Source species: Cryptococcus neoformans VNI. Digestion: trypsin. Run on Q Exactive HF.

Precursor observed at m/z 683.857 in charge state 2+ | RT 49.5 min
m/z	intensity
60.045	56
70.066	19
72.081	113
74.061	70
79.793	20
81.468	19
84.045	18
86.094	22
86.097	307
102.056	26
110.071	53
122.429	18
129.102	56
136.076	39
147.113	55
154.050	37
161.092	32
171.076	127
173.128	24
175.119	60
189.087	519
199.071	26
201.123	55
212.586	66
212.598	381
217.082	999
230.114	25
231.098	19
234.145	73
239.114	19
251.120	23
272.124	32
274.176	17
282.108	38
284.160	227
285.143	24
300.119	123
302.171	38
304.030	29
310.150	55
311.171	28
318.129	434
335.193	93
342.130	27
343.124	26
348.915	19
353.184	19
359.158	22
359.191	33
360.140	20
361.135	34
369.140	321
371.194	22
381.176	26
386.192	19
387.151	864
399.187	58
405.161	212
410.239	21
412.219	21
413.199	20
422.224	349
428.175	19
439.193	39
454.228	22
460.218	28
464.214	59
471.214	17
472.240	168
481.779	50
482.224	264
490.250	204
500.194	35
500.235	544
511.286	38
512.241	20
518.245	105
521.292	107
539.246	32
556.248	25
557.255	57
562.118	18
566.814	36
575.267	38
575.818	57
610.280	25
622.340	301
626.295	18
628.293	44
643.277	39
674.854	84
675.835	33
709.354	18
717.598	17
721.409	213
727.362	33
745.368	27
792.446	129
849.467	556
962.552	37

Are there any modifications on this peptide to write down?
Negative.

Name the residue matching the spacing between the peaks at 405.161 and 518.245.
Gap: 113.084 | Match: leucine or isoleucine (L/I) | Residue mass: 113.084

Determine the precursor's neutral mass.
It is 1365.699 Da, since (m/z − 1.00728) × 2 gives that value.

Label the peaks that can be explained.
147.113 [y1] | 234.145 [y2] | 335.193 [y3] | 422.224 [y4] | 521.292 [y5] | 622.340 [y6] | 721.409 [y7] | 792.446 [y8] | 849.467 [y9] | 962.552 [y10] | 481.779 [y10²⁺] | 575.818 [y12²⁺] | 217.082 [b2] | 318.129 [b3] | 405.161 [b4] | 518.245 [b5] | 575.267 [b6] | 745.368 [b8] | 129.102 [y1-H2O] | 566.814 [y12-H2O²⁺] | 199.071 [b2-H2O] | 300.119 [b3-H2O] | 387.151 [b4-H2O] | 500.235 [b5-H2O] | 557.255 [b6-H2O] | 628.293 [b7-H2O] | 727.362 [b8-H2O] | 60.045 [a1] | 189.087 [a2] | 490.250 [a5] | 674.854 [parent-H2O²⁺] | 173.128 [int(SI-CO)] | 201.123 [int(SI)] | 231.098 [int(ET)] | 284.160 [int(TSI-H2O)] | 302.171 [int(TSI)] | 359.191 [int(TSIG)] | 72.081 [immonium V] | 74.061 [immonium T] | 84.045 [immonium E-H2O] | 86.097 [immonium L/I] | 102.056 [immonium E]

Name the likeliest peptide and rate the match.
SETSIGAVTVSTSK (0.99)